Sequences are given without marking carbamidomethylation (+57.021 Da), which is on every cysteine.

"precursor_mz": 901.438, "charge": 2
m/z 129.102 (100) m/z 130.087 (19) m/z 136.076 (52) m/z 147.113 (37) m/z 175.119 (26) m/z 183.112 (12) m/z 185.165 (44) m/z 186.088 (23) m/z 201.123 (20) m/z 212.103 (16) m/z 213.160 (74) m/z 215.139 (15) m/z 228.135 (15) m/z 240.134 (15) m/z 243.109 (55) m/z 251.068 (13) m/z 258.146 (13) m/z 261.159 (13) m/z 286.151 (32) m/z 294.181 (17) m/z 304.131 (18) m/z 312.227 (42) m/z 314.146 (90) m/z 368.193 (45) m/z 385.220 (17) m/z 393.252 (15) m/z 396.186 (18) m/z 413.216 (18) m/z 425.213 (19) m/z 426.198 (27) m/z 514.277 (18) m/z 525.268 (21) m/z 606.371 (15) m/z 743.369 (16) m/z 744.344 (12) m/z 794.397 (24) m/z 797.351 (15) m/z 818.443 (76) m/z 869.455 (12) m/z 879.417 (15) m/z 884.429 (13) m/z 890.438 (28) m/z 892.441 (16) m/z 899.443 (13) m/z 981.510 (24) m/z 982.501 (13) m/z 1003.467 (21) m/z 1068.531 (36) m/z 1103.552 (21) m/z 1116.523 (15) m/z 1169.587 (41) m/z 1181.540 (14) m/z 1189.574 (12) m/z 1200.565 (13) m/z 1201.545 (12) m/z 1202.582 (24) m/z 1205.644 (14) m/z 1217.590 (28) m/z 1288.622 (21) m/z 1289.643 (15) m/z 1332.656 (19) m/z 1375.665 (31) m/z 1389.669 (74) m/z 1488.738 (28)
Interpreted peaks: 147.113 is y1+, 294.181 is y2+, 393.252 is y3+, 606.371 is y5+, 818.443 is y7+, 981.510 is y8+, 1068.531 is y9+, 1169.587 is y10+, 1332.656 is y11+, 1389.669 is y12+, 1488.738 is y13+, 243.109 is b3+, 314.146 is b4+, 413.216 is b5+, 129.102 is y1-H2O+, 130.087 is y1-NH3+, 396.186 is b5-NH3+, 286.151 is a4+, 385.220 is a5+, 892.441 is parent-H2O++, 228.135 is AVG internal, 426.198 is PDNV internal, 525.268 is PDNVV internal, 136.076 is immonium Y
Sequence: GANAVGYTSYPDNVVFK
Estimated confidence: 99%
Modifications: none
Chemical formula: C82H120N20O26
Residues the ladder does not order: G1-N3, P11-D12, N13-V14

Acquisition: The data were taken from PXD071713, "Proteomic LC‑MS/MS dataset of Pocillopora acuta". Organism(s): Pocillopora acuta. Experimental condition: material: whole larvae (pool of 10); time: planula larva. Cleaved with trypsin. Instrument used: Q Exactive HF. Fragmentation used: HCD.